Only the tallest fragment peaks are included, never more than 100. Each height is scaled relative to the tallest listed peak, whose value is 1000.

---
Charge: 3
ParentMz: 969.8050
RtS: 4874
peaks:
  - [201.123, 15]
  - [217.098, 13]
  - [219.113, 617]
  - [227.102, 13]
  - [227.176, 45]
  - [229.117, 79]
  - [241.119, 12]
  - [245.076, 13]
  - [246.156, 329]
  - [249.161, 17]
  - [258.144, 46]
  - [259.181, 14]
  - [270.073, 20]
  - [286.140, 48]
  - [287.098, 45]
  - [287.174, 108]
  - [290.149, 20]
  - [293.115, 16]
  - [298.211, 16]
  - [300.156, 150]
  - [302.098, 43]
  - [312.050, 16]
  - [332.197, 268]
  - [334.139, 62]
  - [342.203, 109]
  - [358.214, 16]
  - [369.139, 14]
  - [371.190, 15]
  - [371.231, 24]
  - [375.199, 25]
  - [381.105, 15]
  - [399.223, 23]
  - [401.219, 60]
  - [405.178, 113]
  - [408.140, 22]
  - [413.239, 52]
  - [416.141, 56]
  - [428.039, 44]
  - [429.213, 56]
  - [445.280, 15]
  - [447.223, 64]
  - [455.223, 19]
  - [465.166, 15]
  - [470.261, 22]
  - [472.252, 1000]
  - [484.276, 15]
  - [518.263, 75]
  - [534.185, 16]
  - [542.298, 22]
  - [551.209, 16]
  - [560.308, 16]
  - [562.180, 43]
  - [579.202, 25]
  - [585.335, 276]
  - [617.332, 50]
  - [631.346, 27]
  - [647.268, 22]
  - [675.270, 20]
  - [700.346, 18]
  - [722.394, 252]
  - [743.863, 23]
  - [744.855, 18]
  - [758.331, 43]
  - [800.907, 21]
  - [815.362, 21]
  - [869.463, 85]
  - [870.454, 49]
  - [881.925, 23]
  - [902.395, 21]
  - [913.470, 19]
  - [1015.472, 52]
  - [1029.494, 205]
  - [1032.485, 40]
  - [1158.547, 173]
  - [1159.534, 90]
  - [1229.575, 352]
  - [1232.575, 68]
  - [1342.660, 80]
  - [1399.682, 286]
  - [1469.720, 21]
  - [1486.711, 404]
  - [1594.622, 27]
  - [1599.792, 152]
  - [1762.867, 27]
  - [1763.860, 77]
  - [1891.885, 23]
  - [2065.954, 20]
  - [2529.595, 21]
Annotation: 246.156 -> y2 | 375.199 -> y3 | 472.252 -> y4 | 585.335 -> y5 | 722.394 -> y6 | 869.463 -> y7 | 1029.494 -> y8 | 1158.547 -> y9 | 1229.575 -> y10 | 1342.660 -> y11 | 1399.682 -> y12 | 700.346 -> y12++ | 1486.711 -> y13 | 743.863 -> y13++ | 1599.792 -> y14 | 1762.867 -> y15 | 881.925 -> y15++ | 1891.885 -> y16 | 1032.485 -> y18++ | 219.113 -> b2 | 332.197 -> b3 | 445.280 -> b4 | 560.308 -> b5 | 631.346 -> b6 | 455.223 -> y4-NH3 | 542.298 -> b5-H2O | 201.123 -> int LS | 227.102 -> int PE | 227.176 -> int IL | 229.117 -> int LD | 245.076 -> int DE | 258.144 -> int LSG | 286.140 -> int DAV | 287.098 -> int NGD | 293.115 -> int EY | 298.211 -> int AIL | 300.156 -> int LDA | 302.098 -> int GDE | 342.203 -> int ILD | 371.190 -> int GLAE | 371.231 -> int LSGL | 399.223 -> int LDAV | 408.140 -> int DEY | 413.239 -> int AILD | 416.141 -> int NGDE
Potential peptides:
#1 FAILDAVNGDEYLSGLAEC[+57.0215]FHLPEAR | 99%
Modified residues: carbamidomethylation on C19 | Molecular formula: C130H195N33O41S | Mass error: +0.8 ppm | Bonds covered: 21 of 25 | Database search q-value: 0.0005 | Neutral mass: 2906.393 Da

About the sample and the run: Species sampled: Klebsiella pneumoniae. enzyme=trypsin. Spectra were acquired on TripleTOF 5600.